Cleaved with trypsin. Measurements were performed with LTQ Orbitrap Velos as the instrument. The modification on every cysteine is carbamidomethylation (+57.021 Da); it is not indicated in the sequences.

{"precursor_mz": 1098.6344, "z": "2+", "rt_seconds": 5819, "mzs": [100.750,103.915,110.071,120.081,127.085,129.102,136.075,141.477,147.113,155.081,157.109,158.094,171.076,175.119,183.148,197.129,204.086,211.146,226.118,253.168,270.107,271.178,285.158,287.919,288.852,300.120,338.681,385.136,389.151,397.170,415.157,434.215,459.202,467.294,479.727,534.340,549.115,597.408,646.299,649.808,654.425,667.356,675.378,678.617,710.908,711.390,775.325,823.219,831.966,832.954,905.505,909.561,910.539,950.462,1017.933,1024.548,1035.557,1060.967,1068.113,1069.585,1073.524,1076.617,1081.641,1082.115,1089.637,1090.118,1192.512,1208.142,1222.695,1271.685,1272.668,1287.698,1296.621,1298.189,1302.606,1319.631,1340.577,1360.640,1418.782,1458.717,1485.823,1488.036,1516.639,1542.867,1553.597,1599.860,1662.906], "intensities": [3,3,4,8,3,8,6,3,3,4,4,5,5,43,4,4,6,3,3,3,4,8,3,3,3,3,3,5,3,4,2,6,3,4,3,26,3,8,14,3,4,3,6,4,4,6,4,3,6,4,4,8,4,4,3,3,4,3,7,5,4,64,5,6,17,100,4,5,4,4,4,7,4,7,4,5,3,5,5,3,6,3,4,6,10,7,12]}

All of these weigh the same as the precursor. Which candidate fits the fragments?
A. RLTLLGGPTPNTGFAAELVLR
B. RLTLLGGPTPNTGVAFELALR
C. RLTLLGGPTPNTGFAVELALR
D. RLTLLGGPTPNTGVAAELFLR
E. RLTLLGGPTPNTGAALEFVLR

Candidate E. b and y ions matched: 9 for A, 8 for B, 8 for C, 8 for D and 14 for E.

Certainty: 0.99
Ion assignments: 175.119 [y1], 534.340 [y4], 1076.617 [y10], 1287.698 [y12], 1485.823 [y14], 1599.860 [y16], 597.408 [b5], 654.425 [b6], 909.561 [b9], 675.378 [b14^2+], 710.908 [b15^2+], 1662.906 [b17], 831.966 [b17^2+], 905.505 [b18^2+], 157.109 [y1-H2O], 158.094 [y1-NH3], 271.178 [y2-NH3], 253.168 [b2-NH3], 467.294 [b4-NH3], 1089.637 [precursor-H2O^2+], 1090.118 [precursor-NH3^2+], 127.085 [GP-CO internal], 155.081 [GP internal], 120.081 [immonium F]